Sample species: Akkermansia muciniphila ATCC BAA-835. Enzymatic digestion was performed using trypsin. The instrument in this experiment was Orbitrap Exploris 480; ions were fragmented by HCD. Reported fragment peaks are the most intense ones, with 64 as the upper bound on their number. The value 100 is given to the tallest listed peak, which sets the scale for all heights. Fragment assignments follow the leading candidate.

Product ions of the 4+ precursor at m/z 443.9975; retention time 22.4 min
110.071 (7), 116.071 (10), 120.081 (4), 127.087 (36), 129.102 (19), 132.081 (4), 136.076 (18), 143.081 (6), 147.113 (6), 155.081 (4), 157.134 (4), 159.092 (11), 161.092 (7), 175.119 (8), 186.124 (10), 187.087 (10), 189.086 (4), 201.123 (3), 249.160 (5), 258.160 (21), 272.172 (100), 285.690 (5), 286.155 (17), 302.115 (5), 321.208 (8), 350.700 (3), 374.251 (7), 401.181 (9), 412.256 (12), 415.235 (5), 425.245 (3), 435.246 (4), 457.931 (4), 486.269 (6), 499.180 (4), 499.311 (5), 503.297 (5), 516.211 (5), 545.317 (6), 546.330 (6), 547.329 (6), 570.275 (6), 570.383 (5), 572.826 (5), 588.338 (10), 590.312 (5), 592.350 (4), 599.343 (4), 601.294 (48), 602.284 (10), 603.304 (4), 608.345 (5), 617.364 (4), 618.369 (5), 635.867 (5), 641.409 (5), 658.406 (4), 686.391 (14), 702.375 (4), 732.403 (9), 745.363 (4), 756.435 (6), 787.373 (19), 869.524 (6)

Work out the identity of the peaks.
175.119 y1 +R; 374.251 y3 +KA; 285.690 y5^2+ +PV; 641.409 y6 +A; 321.208 y6^2+; 756.435 y7 +D; 869.524 y8 +L; 499.311 y9^2+ +K; 592.350 y10^2+ +W; 635.867 y11^2+ +S; 686.391 y12^2+ +T; 457.931 y12^3+; 189.086 b2 +ST; 161.092 a2; 159.092 W immonium

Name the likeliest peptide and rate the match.
STNVTSWKLDAPVKAR
Estimated confidence: 0.99
Next best: n/a
Likely co-fragmented peptide: VWDVDPR, charge 2, m/z 443.73; its peaks: 272.172 y2; 286.155 b2; 401.181 b3; 486.269 y4; 601.294 y5; 787.373 y6